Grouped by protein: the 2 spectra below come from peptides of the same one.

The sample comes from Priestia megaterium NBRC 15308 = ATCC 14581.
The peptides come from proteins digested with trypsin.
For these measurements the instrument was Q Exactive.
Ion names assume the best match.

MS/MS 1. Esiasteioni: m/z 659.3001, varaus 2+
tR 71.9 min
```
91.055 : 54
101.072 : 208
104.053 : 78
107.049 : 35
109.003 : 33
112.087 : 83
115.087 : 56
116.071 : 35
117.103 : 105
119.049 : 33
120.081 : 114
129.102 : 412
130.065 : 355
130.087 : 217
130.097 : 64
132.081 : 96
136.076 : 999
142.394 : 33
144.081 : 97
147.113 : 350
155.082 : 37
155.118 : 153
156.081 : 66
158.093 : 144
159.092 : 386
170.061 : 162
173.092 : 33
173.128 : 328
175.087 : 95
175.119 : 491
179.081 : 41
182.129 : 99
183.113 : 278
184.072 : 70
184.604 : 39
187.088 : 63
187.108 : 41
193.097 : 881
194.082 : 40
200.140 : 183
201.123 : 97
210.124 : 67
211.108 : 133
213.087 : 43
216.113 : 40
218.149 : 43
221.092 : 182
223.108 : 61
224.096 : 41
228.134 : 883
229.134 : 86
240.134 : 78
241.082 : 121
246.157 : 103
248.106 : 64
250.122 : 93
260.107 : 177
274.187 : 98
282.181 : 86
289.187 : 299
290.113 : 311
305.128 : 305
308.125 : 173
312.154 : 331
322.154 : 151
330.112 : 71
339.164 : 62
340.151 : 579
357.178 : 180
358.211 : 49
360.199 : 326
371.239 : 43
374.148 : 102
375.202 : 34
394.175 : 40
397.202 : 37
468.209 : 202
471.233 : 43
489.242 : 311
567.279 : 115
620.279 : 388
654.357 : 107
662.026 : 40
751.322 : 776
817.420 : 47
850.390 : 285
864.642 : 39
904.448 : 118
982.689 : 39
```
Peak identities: 175.12 is y1 +R; 246.16 is y2 +A; 360.20 is y3 +N; 489.24 is y4 +E; 620.28 is y5 +M; 751.32 is y6 +M; 850.39 is y7 +V; 241.08 is b2 +(-17.03)-QE; 340.15 is b3 +V; 468.21 is b4 +Q; 567.28 is b5 +V; 158.09 is y1-NH3; 471.23 is y4-H2O; 213.09 is a2; 312.15 is a3; 339.16 is internal EVQ-H2O; 357.18 is internal EVQ; 101.07 is Imm-Q; 104.05 is Imm-M; 112.09 is Imm-R-NH3
What it could be: {"(-17.03)-QEVQVMMENAR": 0.99}

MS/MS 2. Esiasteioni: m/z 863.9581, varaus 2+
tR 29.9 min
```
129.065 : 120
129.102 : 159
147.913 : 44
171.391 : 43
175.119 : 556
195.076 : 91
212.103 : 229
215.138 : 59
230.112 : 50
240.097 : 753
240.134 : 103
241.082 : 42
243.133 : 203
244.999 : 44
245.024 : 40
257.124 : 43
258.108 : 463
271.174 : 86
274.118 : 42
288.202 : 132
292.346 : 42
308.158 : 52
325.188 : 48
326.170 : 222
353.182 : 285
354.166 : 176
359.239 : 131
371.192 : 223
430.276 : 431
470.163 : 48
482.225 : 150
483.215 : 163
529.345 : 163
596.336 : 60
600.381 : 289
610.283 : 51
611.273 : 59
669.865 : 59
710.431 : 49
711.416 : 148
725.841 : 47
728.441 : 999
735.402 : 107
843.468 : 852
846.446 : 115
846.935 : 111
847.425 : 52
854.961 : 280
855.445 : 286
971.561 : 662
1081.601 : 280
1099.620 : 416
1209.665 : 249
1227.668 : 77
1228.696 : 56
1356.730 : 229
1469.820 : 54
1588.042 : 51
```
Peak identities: 175.12 is y1 +R; 288.20 is y2 +L; 359.24 is y3 +A; 430.28 is y4 +A; 529.35 is y5 +V; 600.38 is y6 +A; 728.44 is y7 +Q; 843.47 is y8 +D; 971.56 is y9 +K; 1099.62 is y10 +Q; 1227.67 is y11 +Q; 1356.73 is y12 +E; 735.40 is y13++ +I; 258.11 is b2 +QE; 371.19 is b3 +I; 271.17 is y2-NH3; 711.42 is y7-NH3; 1081.60 is y10-H2O; 1209.67 is y11-H2O; 669.87 is y12-H2O++; 240.10 is b2-H2O; 241.08 is b2-NH3; 353.18 is b3-H2O; 354.17 is b3-NH3; 482.23 is b4-H2O; 610.28 is b5-H2O; 230.11 is a2; 855.45 is precursor-NH3++; 215.14 is internal EI-CO; 243.13 is internal EI; 257.12 is internal QQ
What it could be: {"QEIEQQKDQAVAALR": 0.99}

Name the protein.
ATP synthase subunit b (atpF, A0A0B6AWE3).

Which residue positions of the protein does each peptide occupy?
QEVQVMMENAR (75-85), QEIEQQKDQAVAALR (112-126).

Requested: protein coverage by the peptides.
26 of 165 residues (16%).